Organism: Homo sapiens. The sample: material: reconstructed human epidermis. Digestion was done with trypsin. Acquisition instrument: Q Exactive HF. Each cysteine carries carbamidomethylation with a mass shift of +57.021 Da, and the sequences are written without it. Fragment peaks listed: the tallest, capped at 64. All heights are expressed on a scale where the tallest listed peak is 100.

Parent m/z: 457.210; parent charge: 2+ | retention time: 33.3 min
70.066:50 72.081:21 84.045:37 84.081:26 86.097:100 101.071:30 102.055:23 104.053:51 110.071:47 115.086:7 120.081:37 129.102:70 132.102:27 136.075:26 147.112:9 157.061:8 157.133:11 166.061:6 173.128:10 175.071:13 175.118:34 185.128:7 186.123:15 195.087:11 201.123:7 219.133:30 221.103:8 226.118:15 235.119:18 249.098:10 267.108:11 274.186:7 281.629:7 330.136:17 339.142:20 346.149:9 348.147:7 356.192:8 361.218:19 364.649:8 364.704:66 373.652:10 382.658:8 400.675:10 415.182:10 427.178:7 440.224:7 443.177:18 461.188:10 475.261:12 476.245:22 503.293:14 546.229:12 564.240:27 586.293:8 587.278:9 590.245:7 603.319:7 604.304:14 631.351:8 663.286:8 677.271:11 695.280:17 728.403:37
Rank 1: EHGHFSSL
Confidence: 98%
Matched intensity: 33% | Bond coverage: 4 of 7 | Protein match: Filaggrin (FLG, P20930) | Protein's organism: Homo sapiens | Peptide ends: one end was not made by the enzyme
Peak assignments: imm E-H2O at 84.045, imm L/I at 86.097, a1 at 102.055, imm H at 110.071, imm F at 120.081, y1 at 132.102, y2-H2O at 201.123, y2 at 219.133, b2-H2O at 249.098, b2 at 267.108, b6-H2O 2+ at 339.142, b6 2+ at 348.147, b7-H2O 2+ at 382.658, b4-H2O at 443.177, b4 at 461.188, b5-H2O at 590.245, b6-H2O at 677.271